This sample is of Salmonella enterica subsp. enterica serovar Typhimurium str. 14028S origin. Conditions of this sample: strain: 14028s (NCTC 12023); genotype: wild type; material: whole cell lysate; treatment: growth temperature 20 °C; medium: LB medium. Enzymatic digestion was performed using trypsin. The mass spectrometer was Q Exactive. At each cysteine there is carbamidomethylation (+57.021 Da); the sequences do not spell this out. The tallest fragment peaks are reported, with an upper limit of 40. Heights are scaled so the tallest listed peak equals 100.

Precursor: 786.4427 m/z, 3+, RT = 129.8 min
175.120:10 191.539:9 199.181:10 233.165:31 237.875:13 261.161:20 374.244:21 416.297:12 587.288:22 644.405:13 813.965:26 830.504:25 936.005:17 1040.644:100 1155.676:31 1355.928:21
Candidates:
1. FILLDEPFAGVDPISVIDIKR, 0.99
Elemental formula: C111H177N25O31
Mass error: +0.9 ppm
Explained intensity: 80%
Cleavages seen: 10 of 20
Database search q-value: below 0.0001
Peak assignments: 175.120 -> y1+; 416.297 -> y3+; 644.405 -> y5+; 830.504 -> y7+; 1040.644 -> y9+; 1155.676 -> y10+; 813.965 -> y15++; 936.005 -> y17++; 261.161 -> b2+; 374.244 -> b3+; 233.165 -> a2+